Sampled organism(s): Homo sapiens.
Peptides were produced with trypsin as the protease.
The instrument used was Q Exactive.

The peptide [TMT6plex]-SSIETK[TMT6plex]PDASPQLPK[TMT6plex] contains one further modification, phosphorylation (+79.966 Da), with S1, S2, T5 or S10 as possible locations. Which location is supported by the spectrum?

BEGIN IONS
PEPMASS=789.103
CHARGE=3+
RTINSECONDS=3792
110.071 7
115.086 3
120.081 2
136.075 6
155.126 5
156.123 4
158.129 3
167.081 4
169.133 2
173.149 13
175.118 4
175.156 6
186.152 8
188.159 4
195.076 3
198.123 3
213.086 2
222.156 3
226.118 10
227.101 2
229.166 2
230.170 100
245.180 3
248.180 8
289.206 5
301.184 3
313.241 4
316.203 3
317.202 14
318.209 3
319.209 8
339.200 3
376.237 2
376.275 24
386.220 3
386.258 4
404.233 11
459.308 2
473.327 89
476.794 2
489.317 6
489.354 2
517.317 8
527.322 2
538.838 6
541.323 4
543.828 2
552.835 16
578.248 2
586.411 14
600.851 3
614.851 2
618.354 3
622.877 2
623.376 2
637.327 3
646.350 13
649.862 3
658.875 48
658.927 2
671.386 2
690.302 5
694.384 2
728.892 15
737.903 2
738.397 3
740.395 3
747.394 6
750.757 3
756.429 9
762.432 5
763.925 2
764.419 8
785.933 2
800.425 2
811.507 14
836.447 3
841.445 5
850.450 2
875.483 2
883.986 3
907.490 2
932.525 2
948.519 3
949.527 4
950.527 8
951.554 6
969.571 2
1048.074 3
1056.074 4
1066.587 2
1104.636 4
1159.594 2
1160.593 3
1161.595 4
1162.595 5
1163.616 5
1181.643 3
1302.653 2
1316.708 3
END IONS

Answer: S10 ([TMT6plex]-SSIETK[TMT6plex]PDAS[Phospho]PQLPK[TMT6plex]). Ion evidence (b6(2+) at 552.835 and b8(2+) at 658.875) fits S10, not T5. Modification at S10 explains b2 at 404.233, b6(2+) at 552.835 and b8(2+) at 658.875; modification at S2 does not. Agreement with b1 at 317.202, b6(2+) at 552.835 and b8(2+) at 658.875 is found for S10 but not for S1.

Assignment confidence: 99%
Peaks accounted for: 230.17 tag ion | 473.33 y2 | 658.88 b8(2+) | 376.28 y1 | 552.84 b6(2+) | 317.20 b1 | 586.41 y3 | 404.23 b2 | 226.12 PQ internal | 517.32 b3 | 489.32 a3 | 289.21 a1 | 198.12 PQ-CO internal | 386.22 b2-H2O | 339.20 PQL internal | 671.39 TK[TMT6plex]PD internal | 459.31 TK[TMT6plex] internal | 543.83 b6-H2O(2+) | 376.24 a2 | 213.09 PD internal